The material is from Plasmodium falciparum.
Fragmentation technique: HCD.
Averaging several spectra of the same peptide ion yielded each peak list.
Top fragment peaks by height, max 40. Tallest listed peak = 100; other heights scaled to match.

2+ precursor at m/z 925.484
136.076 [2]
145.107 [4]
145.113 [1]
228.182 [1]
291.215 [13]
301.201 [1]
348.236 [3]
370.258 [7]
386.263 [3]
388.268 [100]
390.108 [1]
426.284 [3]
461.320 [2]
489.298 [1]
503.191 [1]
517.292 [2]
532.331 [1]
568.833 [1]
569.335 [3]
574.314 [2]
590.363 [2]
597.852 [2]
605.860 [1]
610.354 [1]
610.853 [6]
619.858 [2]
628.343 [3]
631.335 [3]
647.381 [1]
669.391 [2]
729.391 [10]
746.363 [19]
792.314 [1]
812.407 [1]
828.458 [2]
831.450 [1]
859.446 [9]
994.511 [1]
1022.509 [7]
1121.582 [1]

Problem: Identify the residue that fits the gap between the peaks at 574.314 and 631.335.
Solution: Measured gap 57.021 versus residue mass 57.021: a match to glycine (G).

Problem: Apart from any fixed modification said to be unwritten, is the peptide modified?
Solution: Yes. Modification list: an iTRAQ 4-plex tag on the N-terminus, carbamidomethylation on C3 and an iTRAQ 4-plex tag on K14.

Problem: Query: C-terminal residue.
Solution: K (lysine).

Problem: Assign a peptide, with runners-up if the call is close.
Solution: (itraq4)-VLC(cam)GGDIYVPEDPK(itraq4), probability 99%

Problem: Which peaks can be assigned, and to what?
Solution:
ion	m/z
immonium Y	136.076
intact tag	145.107
y1	291.215
y2-H2O	370.258
y2	388.268
internal C(cam)GGD	390.108
a3	489.298
b3	517.292
b4	574.314
b5	631.335
y5	729.391
b6	746.363
y6	828.458
a7	831.450
b7	859.446
a8	994.511
b8	1022.509
b9	1121.582

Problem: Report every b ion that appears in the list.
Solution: b3, b4, b5, b6, b7, b8 and b9.

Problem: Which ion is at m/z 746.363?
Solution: The ion b6 gives the peak at m/z 746.363; it corresponds to the first 6 residues (VLCGGD), charge 1+.